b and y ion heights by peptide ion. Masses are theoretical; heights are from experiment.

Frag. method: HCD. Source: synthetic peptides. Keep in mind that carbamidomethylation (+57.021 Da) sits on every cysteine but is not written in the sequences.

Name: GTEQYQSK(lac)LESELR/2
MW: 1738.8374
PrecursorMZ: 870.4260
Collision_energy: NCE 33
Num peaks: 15
159.076 8 b2+
175.119 53 y1+
288.119 7 b3+
288.203 27 y2+
416.178 8 b4+
417.246 12 y3+
504.278 38 y4+
579.241 9 b5+
633.320 41 y5+
746.404 49 y6+
946.520 36 y7+
1033.552 100 y8+
1161.611 80 y9+
1324.674 58 y10+
1452.733 10 y11+

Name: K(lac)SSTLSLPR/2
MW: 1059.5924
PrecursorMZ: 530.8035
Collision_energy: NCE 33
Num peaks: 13
175.119 57 y1+
272.172 73 y2+
288.155 34 b2+
293.190 1 y5++
375.187 9 b3+
385.256 10 y3+
472.288 32 y4+
476.235 1 b4+
585.372 25 y5+
676.351 4 b6+
686.420 26 y6+
773.452 100 y7+
860.484 87 y8+

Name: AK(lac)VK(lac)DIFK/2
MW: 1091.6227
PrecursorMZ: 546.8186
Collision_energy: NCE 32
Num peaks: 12
147.113 45 y1+
272.160 61 b2+
294.181 22 y2+
371.229 12 b3+
407.265 7 y3+
511.300 26 y7++
522.292 14 y4+
571.345 1 b4+
686.372 2 b5+
722.408 40 y5+
821.477 100 y6+
1021.593 12 y7+

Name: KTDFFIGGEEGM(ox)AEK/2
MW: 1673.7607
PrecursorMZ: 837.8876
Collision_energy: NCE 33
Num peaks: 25
147.113 54 y1+
230.150 18 b2+
276.155 18 y2+
345.177 37 b3+
347.193 25 y3+
492.245 20 b4+
494.228 8 y4+
551.249 28 y5+
639.314 33 b5+
680.292 20 y6+
752.398 35 b6+
809.335 5 y7+
809.419 10 b7+
866.356 17 y8+
923.378 100 y9+
995.483 10 b9+
1036.462 61 y10+
1124.526 12 b10+
1181.547 16 b11+
1183.530 38 y11+
1328.583 4 b12+
1330.598 19 y12+
1445.625 17 y13+
1528.662 4 b14+
1546.673 12 y14+

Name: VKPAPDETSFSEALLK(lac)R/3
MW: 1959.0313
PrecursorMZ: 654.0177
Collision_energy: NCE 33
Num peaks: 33
175.119 34 y1+
228.171 18 b2+
244.663 4 y3++
301.205 5 y4++
369.195 3 b7++
375.235 45 y2+
396.261 1 b4+
444.761 1 y7++
488.319 86 y3+
580.285 2 b11++
601.403 79 y4+
608.340 3 b6+
644.806 2 b12++
672.440 100 y5+
734.370 1 y12++
737.383 4 b7+
782.896 9 y13++
801.483 48 y6+
838.430 7 b8+
866.941 3 y15++
888.515 82 y7+
893.467 5 b16++
925.463 17 b9+
1035.583 19 y8+
1072.531 10 b10+
1122.615 14 y9+
1159.563 7 b11+
1223.663 6 y10+
1288.606 5 b12+
1352.706 2 y11+
1359.643 7 b13+
1467.733 2 y12+
1564.785 3 y13+

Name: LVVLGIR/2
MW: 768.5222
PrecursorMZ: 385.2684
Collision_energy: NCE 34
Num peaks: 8
175.119 31 y1+
213.160 47 b2+
288.203 2 y2+
312.228 3 b3+
345.224 27 y3+
458.309 38 y4+
557.377 100 y5+
656.445 18 y6+

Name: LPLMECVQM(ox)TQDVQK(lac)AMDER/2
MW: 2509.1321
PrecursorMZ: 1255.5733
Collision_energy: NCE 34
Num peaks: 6
175.119 70 y1+
211.144 85 b2+
304.162 100 y2+
324.228 42 b3+
455.269 25 b4+
584.311 30 b5+

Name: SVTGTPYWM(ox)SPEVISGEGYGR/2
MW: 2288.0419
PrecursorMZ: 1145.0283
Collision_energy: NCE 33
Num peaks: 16
175.119 18 y1+
187.108 9 b2+
232.140 6 y2+
288.155 6 b3+
446.225 5 b5+
452.225 23 y4+
638.289 17 y6+
725.321 46 y7+
838.405 32 y8+
922.420 18 y16++
937.474 14 y9+
1163.569 100 y11+
1250.601 74 y12+
1397.637 24 y13+
1583.716 22 y14+
1843.832 15 y16+

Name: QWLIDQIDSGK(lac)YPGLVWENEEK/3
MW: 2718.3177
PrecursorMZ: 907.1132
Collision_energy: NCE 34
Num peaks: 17
147.113 33 y1+
203.103 6 y3++
276.155 6 y2+
315.145 12 b2+
428.229 18 b3+
519.241 18 y4+
600.798 15 y10++
648.284 28 y5+
656.340 9 b5+
784.399 19 b6+
834.363 56 y6+
854.415 10 y14++
933.431 29 y7+
1046.515 15 y8+
1103.537 32 y9+
1156.563 9 b10+
1200.589 100 y10+